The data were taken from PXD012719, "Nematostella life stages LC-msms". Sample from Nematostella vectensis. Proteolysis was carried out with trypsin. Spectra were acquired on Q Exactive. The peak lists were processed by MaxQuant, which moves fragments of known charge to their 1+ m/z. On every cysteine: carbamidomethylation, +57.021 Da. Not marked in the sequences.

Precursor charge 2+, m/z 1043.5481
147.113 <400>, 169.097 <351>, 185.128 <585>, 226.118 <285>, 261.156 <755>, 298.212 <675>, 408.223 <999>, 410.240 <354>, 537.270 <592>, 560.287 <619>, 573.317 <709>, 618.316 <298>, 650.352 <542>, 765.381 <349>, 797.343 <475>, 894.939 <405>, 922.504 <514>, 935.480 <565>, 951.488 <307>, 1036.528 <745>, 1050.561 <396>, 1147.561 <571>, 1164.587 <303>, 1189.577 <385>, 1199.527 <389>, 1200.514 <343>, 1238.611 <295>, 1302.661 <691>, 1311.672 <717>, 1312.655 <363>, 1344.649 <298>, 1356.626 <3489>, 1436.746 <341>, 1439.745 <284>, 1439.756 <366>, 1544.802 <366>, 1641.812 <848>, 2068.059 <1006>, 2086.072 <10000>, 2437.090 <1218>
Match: LAIFSDKFQTGLDLEFNK [0.99]
Modified residues: none | Theoretical neutral mass: 2085.0783 Da | Precursor error: +1.6 ppm | Intensity explained: 33% | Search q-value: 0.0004 | Protein: Vitellogenin (NEMVEDRAFT_v1g205229, A7S177) | Protein positions: 717-734 | Organism: Nematostella vectensis | Order taken from the database: L1-A2, S5-D6, G11-L12
Peak annotations:
- 147.113: y1
- 261.156: y2
- 408.223: y3
- 537.270: y4
- 650.352: y5
- 765.381: y6
- 935.480: y8
- 1036.528: y9
- 1164.587: y10
- 1311.672: y11
- 1439.756: y12
- 1641.812: y14
- 894.939: y15(2+)
- 951.488: y16(2+)
- 185.128: b2
- 298.212: b3
- 922.504: b8
- 1050.561: b9
- 1436.746: b13
- 1147.561: y10-17